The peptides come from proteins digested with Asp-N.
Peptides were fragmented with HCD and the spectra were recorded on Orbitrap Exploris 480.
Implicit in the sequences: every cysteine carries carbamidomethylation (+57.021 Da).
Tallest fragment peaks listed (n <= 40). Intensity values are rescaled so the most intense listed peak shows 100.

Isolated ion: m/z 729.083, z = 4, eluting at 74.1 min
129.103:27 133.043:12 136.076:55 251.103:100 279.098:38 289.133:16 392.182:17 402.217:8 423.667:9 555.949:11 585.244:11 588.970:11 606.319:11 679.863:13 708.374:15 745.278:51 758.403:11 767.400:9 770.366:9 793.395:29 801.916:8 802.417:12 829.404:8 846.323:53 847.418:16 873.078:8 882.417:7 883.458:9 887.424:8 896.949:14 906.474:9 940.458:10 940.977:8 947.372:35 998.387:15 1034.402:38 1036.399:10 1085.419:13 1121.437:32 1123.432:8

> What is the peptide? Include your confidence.
* DYICKLLGFKHGTCVSSTTCRCYS: 0.99

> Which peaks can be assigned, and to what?
y4 585.244, y5 745.278, y6 846.323, y6²⁺ 423.667, y7 947.372, y8 1034.402, y9 1121.437, b2 279.098, b3 392.182, b6 793.395, b7 906.474, b13²⁺ 767.400, b14²⁺ 847.418, b15²⁺ 896.949, b16²⁺ 940.458, b22³⁺ 882.417, b13-H2O²⁺ 758.403, a2 251.103, CK internal 289.133, ICK internal 402.217, imm(C(cam)) 133.043, imm(Y) 136.076

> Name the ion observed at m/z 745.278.
m/z 745.278 = y5; the last 5 residues (CRCYS), charge 1+.